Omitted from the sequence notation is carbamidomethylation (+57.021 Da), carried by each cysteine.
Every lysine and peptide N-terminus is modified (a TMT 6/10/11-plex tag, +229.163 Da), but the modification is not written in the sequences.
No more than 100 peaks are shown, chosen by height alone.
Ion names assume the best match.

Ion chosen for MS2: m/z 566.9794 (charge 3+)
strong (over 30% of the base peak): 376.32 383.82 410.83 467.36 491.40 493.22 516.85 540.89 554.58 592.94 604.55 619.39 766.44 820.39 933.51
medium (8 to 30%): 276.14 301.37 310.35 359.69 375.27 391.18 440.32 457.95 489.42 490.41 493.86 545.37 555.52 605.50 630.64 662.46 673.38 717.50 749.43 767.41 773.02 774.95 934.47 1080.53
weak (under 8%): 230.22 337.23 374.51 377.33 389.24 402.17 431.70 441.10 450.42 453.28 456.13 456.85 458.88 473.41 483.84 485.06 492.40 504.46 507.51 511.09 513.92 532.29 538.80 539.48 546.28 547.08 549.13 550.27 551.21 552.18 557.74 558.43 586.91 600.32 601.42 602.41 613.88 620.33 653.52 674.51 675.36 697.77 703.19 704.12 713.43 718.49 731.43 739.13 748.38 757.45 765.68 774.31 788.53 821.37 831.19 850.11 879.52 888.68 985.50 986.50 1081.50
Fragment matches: y1 +K at 376.32, y2 +D at 491.40, y3 +Q at 619.39, y3²⁺ at 310.35, y4 +F at 766.44, y4²⁺ at 383.82, y5 +I at 879.52, y5²⁺ at 440.32, y6²⁺ +F at 513.92, b3 +NSN at 545.37, b4 +Q at 673.38, b5 +F at 820.39, b5²⁺ at 410.83, b6 +I at 933.51, b6²⁺ at 467.36, b7 +F at 1080.53, b7²⁺ at 540.89, b9²⁺ +QD at 662.46, y4-NH3 at 749.43, y1+i at 377.33, y2+i at 492.40, b3+i at 546.28, y3+i at 620.33, b4+i at 674.51, y4+i at 767.41, b5+i at 821.37, b6+i at 934.47, b7+i at 1081.50
Rank 1: NSNQFIFQDK (near certain)
Calculated monoisotopic mass: 1697.9143 Da
Explained intensity: 56%
Protein: Protein TASOR 2 (TASOR2, Q5VWN6)
Organism: Homo sapiens
Precursor neutral mass: 1697.916 Da
Stretches of unproven order: N1-N3

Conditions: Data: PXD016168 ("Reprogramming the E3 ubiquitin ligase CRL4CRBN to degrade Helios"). Organism: Homo sapiens. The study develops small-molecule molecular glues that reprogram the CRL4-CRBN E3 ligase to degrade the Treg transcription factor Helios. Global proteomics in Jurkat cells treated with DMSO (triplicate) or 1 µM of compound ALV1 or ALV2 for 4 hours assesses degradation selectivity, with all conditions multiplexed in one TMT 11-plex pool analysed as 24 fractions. Recorded for this sample: run type: fraction series; strain: Jurkat; material: cells; health: T-cell acute lymphoblastic leukemia cell line; time: 4 hours; tmt channels: vehicle (DMSO) x3, ALV1 1 µM, ALV2 1 µM; fraction: 5. The proteins were cleaved with trypsin. Tandem mass spectra were obtained on Orbitrap Fusion Lumos by means of CID fragmentation. MS2 resolution: low (0.5 m/z tolerance).